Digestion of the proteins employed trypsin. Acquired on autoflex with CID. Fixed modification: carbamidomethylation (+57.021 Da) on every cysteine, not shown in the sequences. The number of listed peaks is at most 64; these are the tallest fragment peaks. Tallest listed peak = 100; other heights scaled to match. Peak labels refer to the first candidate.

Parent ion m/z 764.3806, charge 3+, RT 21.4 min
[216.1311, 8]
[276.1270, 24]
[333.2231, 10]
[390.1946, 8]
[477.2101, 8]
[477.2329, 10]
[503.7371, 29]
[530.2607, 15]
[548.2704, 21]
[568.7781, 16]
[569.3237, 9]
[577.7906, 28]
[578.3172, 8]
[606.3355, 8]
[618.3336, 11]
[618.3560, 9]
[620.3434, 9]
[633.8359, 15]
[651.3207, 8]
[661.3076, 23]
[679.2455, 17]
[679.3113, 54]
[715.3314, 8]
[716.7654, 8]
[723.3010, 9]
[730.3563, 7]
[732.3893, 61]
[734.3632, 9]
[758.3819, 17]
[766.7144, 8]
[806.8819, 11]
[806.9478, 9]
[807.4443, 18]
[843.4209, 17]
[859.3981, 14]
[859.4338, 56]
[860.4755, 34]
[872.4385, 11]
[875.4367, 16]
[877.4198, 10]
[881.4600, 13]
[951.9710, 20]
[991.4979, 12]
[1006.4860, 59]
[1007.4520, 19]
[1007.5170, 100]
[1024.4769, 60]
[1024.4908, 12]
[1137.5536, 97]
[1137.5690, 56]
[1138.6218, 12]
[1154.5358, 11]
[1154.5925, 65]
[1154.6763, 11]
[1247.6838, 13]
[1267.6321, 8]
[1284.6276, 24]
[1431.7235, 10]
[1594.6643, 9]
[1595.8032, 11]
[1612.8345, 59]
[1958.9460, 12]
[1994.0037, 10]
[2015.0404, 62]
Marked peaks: 216.1311 y(2)-H2O | 390.1946 b(3) | 477.2329 b(4) | 530.2607 b(5)-H2O | 548.2704 b(5) | 577.7906 y(10)^2 | 618.3560 y(6) | 651.3207 a(6) | 661.3076 b(6)-H2O | 679.3113 b(6) | 732.3893 y(7) | 758.3819 y(13)^2 | 843.4209 y(8)-NH3 | 859.3981 b(8)-H2O | 872.4385 y(15)^2 | 877.4198 b(8) | 1006.4860 b(9)-H2O | 1007.5170 y(9) | 1024.4769 b(9) | 1137.5536 y(10)-NH3 | 1137.5690 b(10) | 1154.5925 y(10) | 1284.6276 b(11) | 1431.7235 b(12) | 1595.8032 y(14)-NH3 | 1612.8345 y(14) | 1958.9460 b(17) | 2015.0404 y(18)
Sequence: FEISAMPTFLFFQNGEVVSK - 99%
Theoretical neutral mass: 2290.1344 Da; Precursor mass error: -6.3 ppm; Backbone bonds with an ion: 14 of 19; Neutral mass: 2290.120 Da; Order not shown by the fragments: F1-E2, G15-V17, V18-K20